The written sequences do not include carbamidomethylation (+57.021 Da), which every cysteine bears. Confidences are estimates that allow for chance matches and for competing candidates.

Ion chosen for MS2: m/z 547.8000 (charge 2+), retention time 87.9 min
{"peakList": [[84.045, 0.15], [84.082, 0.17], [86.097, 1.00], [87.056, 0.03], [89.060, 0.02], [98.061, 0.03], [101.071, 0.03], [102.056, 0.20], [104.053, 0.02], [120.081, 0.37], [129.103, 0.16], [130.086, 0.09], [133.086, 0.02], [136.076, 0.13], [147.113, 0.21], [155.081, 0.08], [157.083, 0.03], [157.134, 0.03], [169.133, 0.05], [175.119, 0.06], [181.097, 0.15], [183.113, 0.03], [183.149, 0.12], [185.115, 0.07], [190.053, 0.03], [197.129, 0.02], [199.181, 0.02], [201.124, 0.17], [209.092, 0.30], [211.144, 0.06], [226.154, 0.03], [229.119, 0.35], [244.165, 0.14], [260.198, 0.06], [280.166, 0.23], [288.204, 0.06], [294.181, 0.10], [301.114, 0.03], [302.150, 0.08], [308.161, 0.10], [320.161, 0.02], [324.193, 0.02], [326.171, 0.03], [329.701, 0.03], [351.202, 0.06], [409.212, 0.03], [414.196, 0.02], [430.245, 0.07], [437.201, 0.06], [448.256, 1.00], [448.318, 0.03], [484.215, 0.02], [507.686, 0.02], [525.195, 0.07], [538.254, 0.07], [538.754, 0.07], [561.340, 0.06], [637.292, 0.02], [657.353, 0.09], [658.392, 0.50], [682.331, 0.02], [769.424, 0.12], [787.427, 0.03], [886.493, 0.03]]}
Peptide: (-17.03)-QPVEPLPGFK - 0.99
Monoisotopic mass: 1093.5808 Da; Explained intensity: 82%; Bond coverage: 8 of 9; Source protein: Translation factor GUF1, mitochondrial (GUF1, Q8N442); Protein positions: 342-351; Taxon: Homo sapiens
Peak annotations: 147.11 y1+ | 294.18 y2+ | 351.20 y3+ | 448.26 y4+ | 561.34 y5+ | 658.39 y6+ | 329.70 y6++ | 787.43 y7+ | 209.09 b2+ | 308.16 b3+ | 437.20 b4+ | 129.10 y1-H2O+ | 130.09 y1-NH3+ | 430.25 y4-H2O+ | 769.42 y7-H2O+ | 84.05 a1+ | 181.10 a2+ | 280.17 a3+ | 155.08 int(PG) | 169.13 int(PV-CO) | 183.15 int(PL-CO) | 197.13 int(PV) | 201.12 int(VE-CO) | 211.14 int(PL) | 229.12 int(VE) | 302.15 int(PGF) | 326.17 int(PVE) | 84.08 K-NH3 immonium | 86.10 L/I immonium | 101.07 Q immonium | 102.06 E immonium | 120.08 F immonium

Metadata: organism=Homo sapiens. Conditions of this sample: material: erythroid cells differentiated from umbilical cord blood; fraction: SCX fraction 2; method: label-free, Q Exactive. Protease used: trypsin. Precursors were fragmented using HCD.